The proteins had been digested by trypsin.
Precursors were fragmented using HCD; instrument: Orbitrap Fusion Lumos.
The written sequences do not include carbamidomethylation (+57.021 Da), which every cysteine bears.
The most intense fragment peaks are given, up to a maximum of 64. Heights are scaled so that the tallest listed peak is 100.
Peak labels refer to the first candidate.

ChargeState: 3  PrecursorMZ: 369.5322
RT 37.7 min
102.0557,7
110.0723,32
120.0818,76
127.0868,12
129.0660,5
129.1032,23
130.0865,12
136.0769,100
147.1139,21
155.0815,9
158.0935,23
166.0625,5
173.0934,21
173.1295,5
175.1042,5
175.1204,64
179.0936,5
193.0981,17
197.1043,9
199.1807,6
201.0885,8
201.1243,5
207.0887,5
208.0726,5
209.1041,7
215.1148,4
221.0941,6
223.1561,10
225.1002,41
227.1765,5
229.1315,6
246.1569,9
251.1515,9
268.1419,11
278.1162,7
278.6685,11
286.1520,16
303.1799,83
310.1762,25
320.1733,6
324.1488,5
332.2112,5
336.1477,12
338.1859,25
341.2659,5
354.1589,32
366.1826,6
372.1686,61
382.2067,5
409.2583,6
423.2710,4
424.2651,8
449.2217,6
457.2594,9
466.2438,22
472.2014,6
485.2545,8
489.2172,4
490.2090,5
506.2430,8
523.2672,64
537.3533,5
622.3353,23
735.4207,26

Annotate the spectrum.
y1 +R	175.1204
y2 +A	246.1569
y3 +G	303.1799
y4 +Y	466.2438
y5 +G	523.2672
y6 +V	622.3353
y7 +L	735.4207
b3 +FSH	372.1686
b4 +L	485.2545
y1-17	158.0935
y2-17	229.1315
y3-17	286.1520
y4-17	449.2217
y5-17	506.2430
b3-18	354.1589
a4	457.2594
int GA	129.0660
int GY-28	193.0981
int SH-28	197.1043
int SH-18	207.0887
int GY	221.0941
int HL-28	223.1561
int SH	225.1002
int HL	251.1515
int GYG	278.1162
int SHL-18	320.1733
int SHL	338.1859
H immonium	110.0723
F immonium	120.0818
Y immonium	136.0769

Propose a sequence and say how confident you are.
FSHLVGYGAR 99%

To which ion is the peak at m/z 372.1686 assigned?
m/z 372.1686 corresponds to b3, i.e. the first 3 residues (FSH), charge 1+.